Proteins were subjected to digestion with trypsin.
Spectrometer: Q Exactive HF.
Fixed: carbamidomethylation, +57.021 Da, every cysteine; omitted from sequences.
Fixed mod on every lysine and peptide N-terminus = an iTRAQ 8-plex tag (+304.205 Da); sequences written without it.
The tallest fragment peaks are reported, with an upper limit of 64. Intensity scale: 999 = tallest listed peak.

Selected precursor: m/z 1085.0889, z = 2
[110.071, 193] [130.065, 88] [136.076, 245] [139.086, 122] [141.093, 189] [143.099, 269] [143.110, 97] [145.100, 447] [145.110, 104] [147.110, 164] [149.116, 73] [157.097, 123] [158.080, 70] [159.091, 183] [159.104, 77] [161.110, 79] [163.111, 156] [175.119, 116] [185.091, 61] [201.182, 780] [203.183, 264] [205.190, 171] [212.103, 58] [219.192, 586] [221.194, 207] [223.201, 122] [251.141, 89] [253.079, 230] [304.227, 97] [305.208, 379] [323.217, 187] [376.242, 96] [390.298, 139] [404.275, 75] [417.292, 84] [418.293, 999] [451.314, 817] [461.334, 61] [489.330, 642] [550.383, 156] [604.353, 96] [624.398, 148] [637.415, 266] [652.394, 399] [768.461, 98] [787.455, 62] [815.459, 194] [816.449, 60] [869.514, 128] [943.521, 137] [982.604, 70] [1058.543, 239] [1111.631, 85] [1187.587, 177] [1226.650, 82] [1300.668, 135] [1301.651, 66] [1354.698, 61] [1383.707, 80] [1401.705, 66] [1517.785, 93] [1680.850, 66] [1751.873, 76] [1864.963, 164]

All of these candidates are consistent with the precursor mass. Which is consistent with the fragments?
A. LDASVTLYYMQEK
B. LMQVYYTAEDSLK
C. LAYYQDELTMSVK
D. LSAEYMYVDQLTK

Answer: C, LAYYQDELTMSVK. Match counts for b and y ions: 4 for A, 3 for B, 21 for C and 3 for D.

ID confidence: high
Fragment assignments: immonium Y (136.076), a1+ (390.298), b1+ (418.293), y1+ (451.314), a2+ (461.334), b2+ (489.330), y2+ (550.383), a3+ (624.398), y3+ (637.415), b3+ (652.394), y4+ (768.461), b4+ (815.459), y5+ (869.514), b5+ (943.521), y6+ (982.604), b6+ (1058.543), y7+ (1111.631), b7+ (1187.587), y8+ (1226.650), b8+ (1300.668), y9+ (1354.698), b9-H2O+ (1383.707), b9+ (1401.705), y10+ (1517.785), y11+ (1680.850), y12+ (1751.873)